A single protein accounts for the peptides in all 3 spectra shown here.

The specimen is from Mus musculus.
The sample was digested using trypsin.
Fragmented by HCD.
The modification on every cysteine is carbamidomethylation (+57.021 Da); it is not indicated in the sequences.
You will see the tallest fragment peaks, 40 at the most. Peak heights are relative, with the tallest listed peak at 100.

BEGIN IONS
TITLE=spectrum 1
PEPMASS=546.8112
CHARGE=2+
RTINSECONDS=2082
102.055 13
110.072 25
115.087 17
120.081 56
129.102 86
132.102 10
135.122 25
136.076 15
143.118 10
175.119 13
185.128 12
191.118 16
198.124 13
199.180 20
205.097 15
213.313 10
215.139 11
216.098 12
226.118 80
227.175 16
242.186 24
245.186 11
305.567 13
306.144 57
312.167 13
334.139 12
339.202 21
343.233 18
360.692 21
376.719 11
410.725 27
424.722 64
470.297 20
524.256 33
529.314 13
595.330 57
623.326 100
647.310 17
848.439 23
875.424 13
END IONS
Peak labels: y1 +L at 132.102, y2 +L at 245.186, y4 +PQ at 470.297, b4 at 524.256, b5 +V at 623.326, b5^2 at 312.167, b6^2 +P at 360.692, b7 +Q at 848.439, b7^2 at 424.722, y2-H2O at 227.175, a5 at 595.330, int. PQL at 339.202, Imm-E at 102.055, Imm-H at 110.072
What it could be:
1. TREHVPQLL (prob. 0.99)

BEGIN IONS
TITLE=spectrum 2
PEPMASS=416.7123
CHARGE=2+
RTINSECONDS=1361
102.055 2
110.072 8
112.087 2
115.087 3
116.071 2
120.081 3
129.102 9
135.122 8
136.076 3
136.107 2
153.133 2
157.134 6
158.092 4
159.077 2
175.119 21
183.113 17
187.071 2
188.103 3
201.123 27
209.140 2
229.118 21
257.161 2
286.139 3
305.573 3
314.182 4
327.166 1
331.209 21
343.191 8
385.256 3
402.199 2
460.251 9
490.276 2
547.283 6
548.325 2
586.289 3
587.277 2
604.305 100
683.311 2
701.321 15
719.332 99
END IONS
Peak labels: y1 +R at 175.119, y3 +GV at 331.209, y4 +E at 460.251, y5 +S at 547.283, y6 +G at 604.305, y7 +D at 719.332, b2 +ID at 229.118, b3 +G at 286.139, y1-NH3 at 158.092, y2-NH3 at 257.161, y3-NH3 at 314.182, y6-H2O at 586.289, y6-NH3 at 587.277, y7-H2O at 701.321, a2 at 201.123, int. EG-CO at 159.077, int. EG at 187.071, Imm-E at 102.055, Imm-R-NH3 at 112.087
What it could be:
1. IDGSEGVR (prob. 0.99)

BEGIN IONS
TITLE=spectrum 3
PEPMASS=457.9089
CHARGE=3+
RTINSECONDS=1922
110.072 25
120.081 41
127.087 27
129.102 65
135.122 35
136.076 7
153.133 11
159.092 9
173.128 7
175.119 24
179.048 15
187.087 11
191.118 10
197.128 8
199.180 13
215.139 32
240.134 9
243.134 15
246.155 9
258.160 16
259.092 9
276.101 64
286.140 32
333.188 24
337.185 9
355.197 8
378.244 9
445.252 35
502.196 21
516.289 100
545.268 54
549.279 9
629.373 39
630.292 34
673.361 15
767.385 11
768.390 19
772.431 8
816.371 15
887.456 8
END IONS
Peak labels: y1 +R at 175.119, y3 +GT at 333.188, y5 +PD at 545.268, y6 +K at 673.361, y6^2 at 337.185, y7 +V at 772.431, y8 +D at 887.456, b2 +IE at 243.134, a2 at 215.139
What it could be:
1. IEELDVKPDGTR (prob. 0.99)

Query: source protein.
Collagen alpha-3(VI) chain (Col6a3, E9PWQ3).